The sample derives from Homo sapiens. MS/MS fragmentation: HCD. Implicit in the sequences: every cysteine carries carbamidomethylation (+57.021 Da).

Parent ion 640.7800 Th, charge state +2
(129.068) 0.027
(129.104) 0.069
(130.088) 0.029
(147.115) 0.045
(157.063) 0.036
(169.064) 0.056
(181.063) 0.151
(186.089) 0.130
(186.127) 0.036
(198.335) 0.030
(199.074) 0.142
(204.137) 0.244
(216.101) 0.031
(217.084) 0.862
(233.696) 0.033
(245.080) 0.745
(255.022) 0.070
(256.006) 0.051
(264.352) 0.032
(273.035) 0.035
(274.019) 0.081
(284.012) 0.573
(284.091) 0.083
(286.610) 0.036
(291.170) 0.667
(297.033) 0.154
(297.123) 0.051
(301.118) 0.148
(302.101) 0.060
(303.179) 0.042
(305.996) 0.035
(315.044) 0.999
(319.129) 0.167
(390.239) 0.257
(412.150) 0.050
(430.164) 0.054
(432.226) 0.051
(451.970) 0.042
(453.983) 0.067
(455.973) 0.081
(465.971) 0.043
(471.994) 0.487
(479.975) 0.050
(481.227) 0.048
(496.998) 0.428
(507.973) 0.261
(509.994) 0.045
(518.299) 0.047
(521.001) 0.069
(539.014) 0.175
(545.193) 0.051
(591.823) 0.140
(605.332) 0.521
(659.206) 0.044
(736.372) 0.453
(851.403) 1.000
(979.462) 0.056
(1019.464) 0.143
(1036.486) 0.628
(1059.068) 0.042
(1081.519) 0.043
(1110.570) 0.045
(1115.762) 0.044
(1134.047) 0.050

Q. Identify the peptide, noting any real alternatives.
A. DEGQDMSQVSGK, very high, 99%

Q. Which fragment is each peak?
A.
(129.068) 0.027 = ?
(129.104) 0.069 = y1-H2O
(130.088) 0.029 = y1-NH3
(147.115) 0.045 = y1
(157.063) 0.036 = ?
(169.064) 0.056 = ?
(181.063) 0.151 = ?
(186.089) 0.130 = internal GQ
(186.127) 0.036 = y2-H2O
(198.335) 0.030 = ?
(199.074) 0.142 = ?
(204.137) 0.244 = y2
(216.101) 0.031 = internal SQ
(217.084) 0.862 = a2
(233.696) 0.033 = ?
(245.080) 0.745 = b2
(255.022) 0.070 = ?
(256.006) 0.051 = ?
(264.352) 0.032 = ?
(273.035) 0.035 = ?
(274.019) 0.081 = ?
(284.012) 0.573 = ?
(284.091) 0.083 = b3-H2O
(286.610) 0.036 = ?
(291.170) 0.667 = y3
(297.033) 0.154 = ?
(297.123) 0.051 = ?
(301.118) 0.148 = internal GQD
(302.101) 0.060 = b3
(303.179) 0.042 = ?
(305.996) 0.035 = ?
(315.044) 0.999 = ?
(319.129) 0.167 = ?
(390.239) 0.257 = y4
(412.150) 0.050 = b4-H2O
(430.164) 0.054 = b4
(432.226) 0.051 = ?
(451.970) 0.042 = ?
(453.983) 0.067 = ?
(455.973) 0.081 = ?
(465.971) 0.043 = ?
(471.994) 0.487 = ?
(479.975) 0.050 = ?
(481.227) 0.048 = y9-H2O²⁺
(496.998) 0.428 = ?
(507.973) 0.261 = ?
(509.994) 0.045 = ?
(518.299) 0.047 = y5
(521.001) 0.069 = ?
(539.014) 0.175 = ?
(545.193) 0.051 = b5
(591.823) 0.140 = ?
(605.332) 0.521 = y6
(659.206) 0.044 = b6-NH3
(736.372) 0.453 = y7
(851.403) 1.000 = y8
(979.462) 0.056 = y9
(1019.464) 0.143 = y10-NH3
(1036.486) 0.628 = y10
(1059.068) 0.042 = ?
(1081.519) 0.043 = ?
(1110.570) 0.045 = ?
(1115.762) 0.044 = ?
(1134.047) 0.050 = ?

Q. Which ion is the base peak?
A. m/z 851.403: y8, the last 8 residues (DMSQVSGK), charge 1+.

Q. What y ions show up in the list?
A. y1, y2, y3, y4, y5, y6, y7, y8, y9 and y10.

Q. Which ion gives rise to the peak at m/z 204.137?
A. The peak at m/z 204.137 belongs to y2, i.e. the last 2 residues (GK), charge 1+.